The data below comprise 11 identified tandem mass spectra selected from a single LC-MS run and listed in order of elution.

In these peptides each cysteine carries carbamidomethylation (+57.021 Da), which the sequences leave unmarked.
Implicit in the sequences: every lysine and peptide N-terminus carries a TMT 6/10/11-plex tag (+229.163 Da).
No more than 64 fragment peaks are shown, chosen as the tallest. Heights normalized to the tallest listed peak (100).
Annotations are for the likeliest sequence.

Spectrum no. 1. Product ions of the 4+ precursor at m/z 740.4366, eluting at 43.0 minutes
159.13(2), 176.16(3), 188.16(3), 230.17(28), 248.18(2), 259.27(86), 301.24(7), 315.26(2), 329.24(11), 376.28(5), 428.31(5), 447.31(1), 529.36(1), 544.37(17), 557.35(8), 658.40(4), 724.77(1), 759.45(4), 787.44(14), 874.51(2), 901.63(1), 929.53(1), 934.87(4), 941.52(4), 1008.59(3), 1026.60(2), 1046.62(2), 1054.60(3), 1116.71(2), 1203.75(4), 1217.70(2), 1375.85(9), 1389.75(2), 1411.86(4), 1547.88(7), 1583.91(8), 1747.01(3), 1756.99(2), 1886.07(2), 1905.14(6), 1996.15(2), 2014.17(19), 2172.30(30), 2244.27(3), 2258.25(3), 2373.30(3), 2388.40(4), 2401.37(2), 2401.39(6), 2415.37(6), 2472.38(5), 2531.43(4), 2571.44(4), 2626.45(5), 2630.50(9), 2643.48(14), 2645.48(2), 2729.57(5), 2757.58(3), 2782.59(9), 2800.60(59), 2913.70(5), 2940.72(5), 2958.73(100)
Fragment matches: 230.17 tag ion | 301.24 a1 | 329.24 b1 | 376.28 y1 | 428.31 b2 | 447.31 y2 | 529.36 a3 | 544.37 y3 | 557.35 b3 | 658.40 b4 | 724.77 y16³⁺ | 759.45 a5 | 787.44 b5 | 901.63 y4 | 941.52 b7 | 1026.60 a8 | 1054.60 b8 | 1116.71 y7 | 1203.75 y8 | 1375.85 y10 | 1411.86 b9 | 1547.88 y12 | 1583.91 b11 | 1905.14 y13 | 2172.30 y16 | 2415.37 b18 | 2531.43 y19 | 2630.50 y20 | 2958.73 parent
Peptide: VVETEPGIKGDTASGGTKPAK
Reliability: almost certain
Alternative assignments: nothing close
Mods: only the fixed ones
Theoretical neutral mass: 2957.7209 Da
Error: -1.2 ppm
Backbone bonds with an ion: 15 of 20
Organism: Bacillus subtilis

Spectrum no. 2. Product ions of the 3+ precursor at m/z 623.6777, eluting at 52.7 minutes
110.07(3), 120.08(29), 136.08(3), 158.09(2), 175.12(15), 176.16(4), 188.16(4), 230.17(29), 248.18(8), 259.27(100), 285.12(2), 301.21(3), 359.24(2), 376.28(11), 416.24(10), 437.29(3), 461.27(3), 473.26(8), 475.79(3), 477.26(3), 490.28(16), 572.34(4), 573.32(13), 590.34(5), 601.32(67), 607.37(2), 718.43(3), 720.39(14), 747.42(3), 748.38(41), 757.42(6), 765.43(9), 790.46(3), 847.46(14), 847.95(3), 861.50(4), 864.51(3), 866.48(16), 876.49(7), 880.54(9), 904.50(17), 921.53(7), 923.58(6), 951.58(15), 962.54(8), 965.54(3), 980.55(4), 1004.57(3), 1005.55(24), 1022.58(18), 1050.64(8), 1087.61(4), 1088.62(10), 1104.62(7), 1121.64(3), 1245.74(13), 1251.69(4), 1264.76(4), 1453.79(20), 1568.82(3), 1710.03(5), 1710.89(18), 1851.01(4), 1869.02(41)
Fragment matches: 120.08 imm F | 136.08 imm Y | 158.09 y1-NH3 | 175.12 y1 | 230.17 tag ion | 572.34 b3 | 601.32 b10-NH3²⁺ | 747.42 y7-H2O | 757.42 b5 | 765.43 y7 | 847.95 b14²⁺ | 866.48 y8 | 876.49 a6 | 904.50 b6 | 965.54 y9 | 1104.62 b8 | 1869.02 parent
Peptide: RADGQFVTGGSILYR
Reliability: highly likely
Alternative assignments: nothing close
Mods: only the fixed ones
Theoretical neutral mass: 1868.0107 Da
Error: +0.3 ppm
Backbone bonds with an ion: 6 of 14
Organism: Bacillus subtilis

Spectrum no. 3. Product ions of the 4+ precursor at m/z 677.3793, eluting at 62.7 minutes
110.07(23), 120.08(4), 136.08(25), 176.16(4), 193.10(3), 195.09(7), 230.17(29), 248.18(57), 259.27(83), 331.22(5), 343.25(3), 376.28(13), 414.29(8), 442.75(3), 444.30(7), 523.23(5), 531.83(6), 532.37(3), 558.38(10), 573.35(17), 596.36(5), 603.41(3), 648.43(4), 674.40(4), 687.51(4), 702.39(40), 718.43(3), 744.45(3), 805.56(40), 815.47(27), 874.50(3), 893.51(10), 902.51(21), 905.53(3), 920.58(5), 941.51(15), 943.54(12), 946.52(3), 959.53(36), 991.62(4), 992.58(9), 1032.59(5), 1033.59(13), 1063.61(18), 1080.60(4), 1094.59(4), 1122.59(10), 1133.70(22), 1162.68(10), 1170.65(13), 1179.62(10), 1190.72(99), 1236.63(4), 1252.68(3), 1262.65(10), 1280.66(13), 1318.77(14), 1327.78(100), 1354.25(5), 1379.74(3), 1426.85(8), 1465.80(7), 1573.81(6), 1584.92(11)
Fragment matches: 110.07 imm H | 230.17 tag ion | 376.28 y1 | 414.29 b2 | 532.37 y3 | 603.41 y4 | 718.43 y5 | 893.51 b6 | 946.52 b17²⁺ | 992.58 b7 | 1063.61 b8 | 1162.68 b9 | 1318.77 b11 | 1465.80 b12
Peptide: ALVDHQVAVVGM(+15.99)AAAVNPDAGVK
Reliability: almost certain
Alternative assignments: nothing close
Mods: oxidation on M12
Theoretical neutral mass: 2705.4940 Da
Error: -2.2 ppm
Backbone bonds with an ion: 12 of 22
Organism: Bacillus subtilis

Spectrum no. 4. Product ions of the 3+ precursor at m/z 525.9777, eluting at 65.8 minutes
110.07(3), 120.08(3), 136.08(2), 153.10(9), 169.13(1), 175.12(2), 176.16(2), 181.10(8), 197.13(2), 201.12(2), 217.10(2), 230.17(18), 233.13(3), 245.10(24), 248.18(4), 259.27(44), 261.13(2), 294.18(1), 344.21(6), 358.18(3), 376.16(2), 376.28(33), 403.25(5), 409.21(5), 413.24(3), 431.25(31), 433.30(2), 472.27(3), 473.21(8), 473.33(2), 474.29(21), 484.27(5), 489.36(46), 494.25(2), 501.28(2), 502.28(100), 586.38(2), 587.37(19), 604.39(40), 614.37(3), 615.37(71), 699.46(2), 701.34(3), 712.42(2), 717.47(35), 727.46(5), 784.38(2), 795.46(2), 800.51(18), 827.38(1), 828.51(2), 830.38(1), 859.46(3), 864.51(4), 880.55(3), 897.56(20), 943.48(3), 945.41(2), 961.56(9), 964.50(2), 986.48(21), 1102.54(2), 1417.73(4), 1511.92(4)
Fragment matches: 217.10 PM(+15.99)-CO internal | 230.17 tag ion | 233.13 M(+15.99)L-CO internal | 245.10 PM(+15.99) internal | 261.13 M(+15.99)L internal | 294.18 y3-NH3²⁺ | 344.21 b1 | 358.18 IPM(+15.99) internal | 376.16 M(+15.99)LD internal | 376.28 y1 | 403.25 a2 | 413.24 b2-H2O | 431.25 b2 | 472.27 y6-H2O²⁺ | 473.21 PM(+15.99)LD internal | 474.29 a3 | 484.27 b3-H2O | 489.36 y2 | 502.28 b3 | 586.38 y3-H2O | 587.37 a4 | 604.39 y3 | 615.37 b4 | 699.46 y4-H2O | 712.42 b5 | 717.47 y4 | 795.46 b6-CH4SO | 800.51 y5-CH4SO | 859.46 b6 | 864.51 y5 | 897.56 y6-CH4SO | 961.56 y6
Peptide: NSAIPM(+15.99)LDLK
Reliability: almost certain
Alternative assignments: nothing close
Mods: oxidation on M6
Theoretical neutral mass: 1574.9108 Da
Error: +0.3 ppm
Backbone bonds with an ion: 9 of 9
Organism: Bacillus subtilis

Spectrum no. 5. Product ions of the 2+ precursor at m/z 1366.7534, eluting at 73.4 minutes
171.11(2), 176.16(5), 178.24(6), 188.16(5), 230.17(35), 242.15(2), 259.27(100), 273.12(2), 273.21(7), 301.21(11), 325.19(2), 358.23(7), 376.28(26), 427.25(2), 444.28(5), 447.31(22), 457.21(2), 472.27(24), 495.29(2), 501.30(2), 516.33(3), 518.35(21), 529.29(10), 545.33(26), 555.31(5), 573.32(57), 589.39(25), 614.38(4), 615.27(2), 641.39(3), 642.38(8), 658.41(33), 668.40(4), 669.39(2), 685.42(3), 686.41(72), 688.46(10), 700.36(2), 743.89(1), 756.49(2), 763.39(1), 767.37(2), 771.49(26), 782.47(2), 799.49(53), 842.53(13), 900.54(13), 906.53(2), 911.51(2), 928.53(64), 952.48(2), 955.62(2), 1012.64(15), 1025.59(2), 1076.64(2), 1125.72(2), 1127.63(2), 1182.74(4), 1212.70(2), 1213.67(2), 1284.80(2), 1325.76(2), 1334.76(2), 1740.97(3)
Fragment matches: 171.11 GI internal | 230.17 tag ion | 242.15 GLA internal | 273.12 GNT internal | 273.21 a1 | 301.21 b1 | 358.23 b2 | 376.28 y1 | 444.28 a3 | 447.31 y2 | 457.21 PTSGN internal | 472.27 b3 | 518.35 y3 | 545.33 a4 | 555.31 b4-H2O | 573.32 b4 | 589.39 y4 | 658.41 a5 | 668.40 b5-H2O | 686.41 b5 | 688.46 y5 | 771.49 a6 | 799.49 b6 | 842.53 y7-CH4SO | 900.54 a7 | 906.53 y7 | 911.51 b7-NH3 | 928.53 b7 | 955.62 y8-CH4SO | 1012.64 y9-CH4SO | 1025.59 b8 | 1076.64 y9 | 1125.72 y10-CH4SO | 1182.74 y11-CH4SO | 1213.67 b10
Peptide: AGNTIIEPTSGNTGIGLAM(+15.99)VAAAK isolated at M+1
Reliability: highly likely
Alternative assignments: nothing close
Mods: oxidation on M19
Theoretical neutral mass: 2730.4992 Da
Backbone bonds with an ion: 16 of 23

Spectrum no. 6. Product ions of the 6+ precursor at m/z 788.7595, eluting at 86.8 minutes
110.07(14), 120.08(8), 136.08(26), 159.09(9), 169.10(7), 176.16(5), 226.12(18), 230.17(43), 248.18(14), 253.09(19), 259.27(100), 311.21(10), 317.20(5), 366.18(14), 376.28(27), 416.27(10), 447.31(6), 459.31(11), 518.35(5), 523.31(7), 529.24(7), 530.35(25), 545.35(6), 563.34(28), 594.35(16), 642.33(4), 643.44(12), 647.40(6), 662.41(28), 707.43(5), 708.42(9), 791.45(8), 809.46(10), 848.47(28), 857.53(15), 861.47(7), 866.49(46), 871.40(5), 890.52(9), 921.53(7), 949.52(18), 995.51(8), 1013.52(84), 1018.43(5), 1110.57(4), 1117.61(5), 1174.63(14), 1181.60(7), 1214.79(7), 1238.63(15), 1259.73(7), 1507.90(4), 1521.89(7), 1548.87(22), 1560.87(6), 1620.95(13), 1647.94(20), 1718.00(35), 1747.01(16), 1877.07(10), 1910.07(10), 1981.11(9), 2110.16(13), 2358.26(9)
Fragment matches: 110.07 imm H | 120.08 imm F | 136.08 imm Y | 230.17 tag ion | 317.20 b1 | 376.28 y1 | 416.27 b2 | 447.31 y2 | 518.35 y3 | 563.34 b3 | 647.40 y4 | 662.41 b4 | 857.53 y6 | 861.47 PNYEK internal | 890.52 b6 | 1214.79 y7 | 1620.95 y10 | 1718.00 y11
Peptide: SVFVLDENGKVVYAEYVSEATNHPNYEKPIEAAK
Reliability: highly likely
Alternative assignments: nothing close
Mods: only the fixed ones
Theoretical neutral mass: 4726.5306 Da
Error: -3.6 ppm
Backbone bonds with an ion: 13 of 33
Organism: Bacillus subtilis

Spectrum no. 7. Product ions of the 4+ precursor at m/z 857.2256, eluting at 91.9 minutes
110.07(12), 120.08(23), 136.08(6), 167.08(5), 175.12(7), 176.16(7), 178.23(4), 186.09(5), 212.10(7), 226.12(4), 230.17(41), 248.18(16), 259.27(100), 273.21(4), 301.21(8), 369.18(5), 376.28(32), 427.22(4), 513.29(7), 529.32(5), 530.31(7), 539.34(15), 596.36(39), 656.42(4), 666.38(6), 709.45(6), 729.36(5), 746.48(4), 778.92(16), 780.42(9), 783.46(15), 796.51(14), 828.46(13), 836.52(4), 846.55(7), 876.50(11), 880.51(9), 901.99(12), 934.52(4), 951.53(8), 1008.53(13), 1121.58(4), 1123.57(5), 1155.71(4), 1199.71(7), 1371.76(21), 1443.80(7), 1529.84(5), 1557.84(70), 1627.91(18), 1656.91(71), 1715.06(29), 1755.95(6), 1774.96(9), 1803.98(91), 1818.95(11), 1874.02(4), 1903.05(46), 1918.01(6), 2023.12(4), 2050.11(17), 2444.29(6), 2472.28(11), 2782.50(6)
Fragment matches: 120.08 imm F | 136.08 imm Y | 230.17 tag ion | 273.21 a1 | 301.21 b1 | 376.28 y1 | 427.22 PSLE internal | 513.29 b3 | 539.34 y2 | 596.36 y3 | 709.45 y4 | 729.36 b5 | 778.92 b11²⁺ | 828.46 b12²⁺ | 880.51 y6 | 901.99 b13²⁺ | 934.52 y7-NH3 | 1199.71 b7 | 1371.76 b9
Peptide: APDSEIKGDANVFVFPSLEAGNIGYK
Reliability: highly likely
Alternative assignments: nothing close
Mods: only the fixed ones
Theoretical neutral mass: 3424.8487 Da
Error: +7.2 ppm
Backbone bonds with an ion: 13 of 25
Organism: Bacillus subtilis

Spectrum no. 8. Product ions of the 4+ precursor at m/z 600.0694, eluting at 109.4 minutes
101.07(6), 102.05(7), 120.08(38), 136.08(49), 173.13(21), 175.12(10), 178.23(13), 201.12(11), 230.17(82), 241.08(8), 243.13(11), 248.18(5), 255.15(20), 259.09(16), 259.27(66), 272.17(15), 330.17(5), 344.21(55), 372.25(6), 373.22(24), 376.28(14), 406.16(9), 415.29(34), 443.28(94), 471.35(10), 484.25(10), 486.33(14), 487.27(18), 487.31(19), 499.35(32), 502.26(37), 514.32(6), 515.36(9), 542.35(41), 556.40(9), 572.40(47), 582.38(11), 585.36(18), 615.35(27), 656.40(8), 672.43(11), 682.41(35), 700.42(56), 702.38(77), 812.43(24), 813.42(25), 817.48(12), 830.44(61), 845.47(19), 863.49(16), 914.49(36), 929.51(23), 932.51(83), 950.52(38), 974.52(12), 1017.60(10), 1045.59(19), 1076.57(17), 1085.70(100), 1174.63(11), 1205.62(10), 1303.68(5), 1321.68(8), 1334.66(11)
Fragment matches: 101.07 imm Q | 102.05 imm E | 120.08 imm F | 136.08 imm Y | 173.13 SI-CO internal | 175.12 y1 | 201.12 SI internal | 230.17 tag ion | 241.08 EE-H2O internal | 243.13 IE internal | 255.15 y2-NH3 | 259.09 EE internal | 272.17 y2 | 330.17 SIE internal | 344.21 b1 | 373.22 y3 | 406.16 EEF internal | 415.29 a2 | 443.28 b2 | 484.25 y4-H2O | 502.26 y4 | 542.35 b3 | 615.35 y5 | 672.43 a5 | 682.41 b5-H2O | 700.42 b5 | 702.38 y6 | 812.43 y7-H2O | 813.42 y7-NH3 | 830.44 y7 | 845.47 b6-H2O | 863.49 b6 | 929.51 y8 | 932.51 b7-H2O | 950.52 b7 | 1045.59 b8-H2O | 1076.57 y9 | 1174.63 b9-H2O | 1205.62 y10 | 1303.68 b10-H2O | 1321.68 b10 | 1334.66 y11
Peptide: NVVGTYSIEEFVQSLETPR
Reliability: almost certain
Alternative assignments: nothing close
Mods: only the fixed ones
Theoretical neutral mass: 2396.2426 Da
Error: +2.4 ppm
Backbone bonds with an ion: 17 of 18
Organism: Bacillus subtilis

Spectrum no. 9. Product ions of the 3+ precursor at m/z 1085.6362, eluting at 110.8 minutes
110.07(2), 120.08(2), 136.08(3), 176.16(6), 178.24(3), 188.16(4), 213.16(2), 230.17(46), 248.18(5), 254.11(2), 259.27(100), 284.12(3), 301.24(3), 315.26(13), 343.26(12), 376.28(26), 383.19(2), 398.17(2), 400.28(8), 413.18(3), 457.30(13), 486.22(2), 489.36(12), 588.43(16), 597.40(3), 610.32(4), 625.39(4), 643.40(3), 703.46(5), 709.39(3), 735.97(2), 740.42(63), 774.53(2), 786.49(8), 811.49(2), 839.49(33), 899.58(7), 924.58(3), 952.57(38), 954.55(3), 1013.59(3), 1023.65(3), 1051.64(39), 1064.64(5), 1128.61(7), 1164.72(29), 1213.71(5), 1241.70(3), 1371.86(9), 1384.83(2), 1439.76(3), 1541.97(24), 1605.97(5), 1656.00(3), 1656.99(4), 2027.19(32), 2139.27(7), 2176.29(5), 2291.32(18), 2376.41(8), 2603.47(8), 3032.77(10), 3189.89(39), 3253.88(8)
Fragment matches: 213.16 VL internal | 230.17 tag ion | 284.12 PAD internal | 315.26 a1 | 343.26 b1 | 376.28 y1 | 383.19 PADV internal | 400.28 b2 | 457.30 b3 | 486.22 PSSVD internal | 489.36 y2 | 588.43 y3 | 597.40 a5 | 625.39 b5 | 643.40 DAVK internal | 703.46 y4 | 740.42 b6 | 786.49 y5-CH4SO | 811.49 a7 | 839.49 b7 | 899.58 y6-CH4SO | 924.58 a8 | 952.57 b8 | 1023.65 a9 | 1051.64 b9 | 1164.72 b10 | 1371.86 y8-CH4SO | 1541.97 y10-CH4SO | 1605.97 y10 | 1656.99 y11-CH4SO | 2027.19 y15-CH4SO | 2603.47 b22-CH4SO
Peptide: IGGPADVLVIPSSVDAVKDIM(+15.99)DVIK
Reliability: almost certain
Alternative assignments: nothing close
Mods: oxidation on M21
Theoretical neutral mass: 3253.8816 Da
Error: +1.6 ppm
Backbone bonds with an ion: 14 of 24
Organism: Bacillus subtilis

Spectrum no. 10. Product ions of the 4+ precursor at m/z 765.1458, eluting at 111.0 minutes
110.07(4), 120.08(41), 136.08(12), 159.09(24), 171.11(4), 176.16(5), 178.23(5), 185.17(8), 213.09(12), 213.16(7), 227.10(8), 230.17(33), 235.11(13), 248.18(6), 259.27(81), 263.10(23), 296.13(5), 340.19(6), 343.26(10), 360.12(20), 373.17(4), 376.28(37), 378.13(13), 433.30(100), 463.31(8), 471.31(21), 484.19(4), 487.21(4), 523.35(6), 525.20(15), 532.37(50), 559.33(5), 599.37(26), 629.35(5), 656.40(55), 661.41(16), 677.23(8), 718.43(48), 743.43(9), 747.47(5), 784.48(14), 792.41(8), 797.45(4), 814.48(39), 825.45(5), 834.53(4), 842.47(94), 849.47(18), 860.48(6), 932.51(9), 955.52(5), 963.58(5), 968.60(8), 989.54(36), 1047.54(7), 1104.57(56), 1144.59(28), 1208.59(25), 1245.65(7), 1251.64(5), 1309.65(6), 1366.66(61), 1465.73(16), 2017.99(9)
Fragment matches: 120.08 imm F | 159.09 imm W | 171.11 VA internal | 185.17 VI-CO internal | 213.09 PD internal | 213.16 VI internal | 230.17 tag ion | 235.11 FD-CO internal | 263.10 FD internal | 343.26 b1 | 360.12 PDM(+15.99) internal | 376.28 y1 | 378.13 DFD internal | 433.30 y2 | 471.31 b2 | 525.20 FDFD internal | 532.37 y3 | 599.37 b3 | 656.40 b4 | 661.41 y4 | 677.23 PDM(+15.99)MGE internal | 718.43 y5 | 814.48 a5 | 825.45 b5-NH3 | 842.47 b5 | 849.47 y6 | 932.51 y7-CH4SO | 989.54 b6 | 1047.54 y8-CH4SO | 1104.57 b7 | 1144.59 y9-CH4SO | 1208.59 y9 | 1245.65 y10-CH4SO | 1251.64 b8 | 1366.66 b9 | 1465.73 b10
Peptide: IQQGWFDFDVIVATPDM(+15.99)MGEVGK
Reliability: almost certain
Alternative assignments: nothing close
Mods: oxidation on M17
Theoretical neutral mass: 3056.5393 Da
Error: +4.8 ppm
Backbone bonds with an ion: 17 of 22
Organism: Bacillus subtilis

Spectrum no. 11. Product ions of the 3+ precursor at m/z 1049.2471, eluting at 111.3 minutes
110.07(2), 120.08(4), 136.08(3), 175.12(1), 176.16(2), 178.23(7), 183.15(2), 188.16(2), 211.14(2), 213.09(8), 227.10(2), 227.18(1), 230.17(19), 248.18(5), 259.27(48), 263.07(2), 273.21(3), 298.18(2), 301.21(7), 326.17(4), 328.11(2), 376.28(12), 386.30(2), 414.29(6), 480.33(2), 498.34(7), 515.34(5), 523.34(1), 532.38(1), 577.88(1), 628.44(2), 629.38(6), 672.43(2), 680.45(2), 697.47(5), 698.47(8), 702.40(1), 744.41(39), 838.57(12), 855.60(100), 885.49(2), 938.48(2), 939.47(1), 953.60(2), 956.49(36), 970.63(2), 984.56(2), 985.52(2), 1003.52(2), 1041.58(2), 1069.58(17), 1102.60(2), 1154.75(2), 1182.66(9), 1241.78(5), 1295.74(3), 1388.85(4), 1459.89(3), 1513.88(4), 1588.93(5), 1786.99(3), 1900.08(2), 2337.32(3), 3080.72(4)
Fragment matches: 120.08 imm F | 183.15 PL-CO internal | 211.14 PL internal | 213.09 DP internal | 227.18 IL internal | 230.17 tag ion | 263.07 M(+15.99)D internal | 273.21 a1 | 301.21 b1 | 326.17 PDI internal | 328.11 DPD internal | 376.28 y1 | 386.30 a2 | 414.29 b2 | 480.33 PLIR internal | 515.34 b3 | 532.38 y2 | 577.88 y8²⁺ | 628.44 y3-NH3 | 629.38 b4 | 744.41 b5 | 838.57 y5-NH3 | 855.60 y5 | 938.48 b7-H2O | 939.47 b7-NH3 | 953.60 y6-NH3 | 956.49 b7 | 970.63 y6 | 1041.58 a8 | 1069.58 b8 | 1154.75 y8 | 1182.66 b9 | 1241.78 y9 | 1295.74 b10 | 1388.85 y10 | 1459.89 y11 | 1588.93 y12 | 1786.99 y14-CH4SO | 1900.08 y15-CH4SO
Peptide: ALTNDPDILLM(+15.99)DEAFSALDPLIRK
Reliability: almost certain
Alternative assignments: nothing close
Mods: oxidation on M11
Theoretical neutral mass: 3144.7146 Da
Error: +1.5 ppm
Backbone bonds with an ion: 18 of 23
Organism: Bacillus subtilis

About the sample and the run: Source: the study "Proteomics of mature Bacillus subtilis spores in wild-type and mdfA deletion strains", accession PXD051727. Organism of origin: Bacillus subtilis PY79. Digestion: trypsin. MS instrument: Orbitrap Fusion.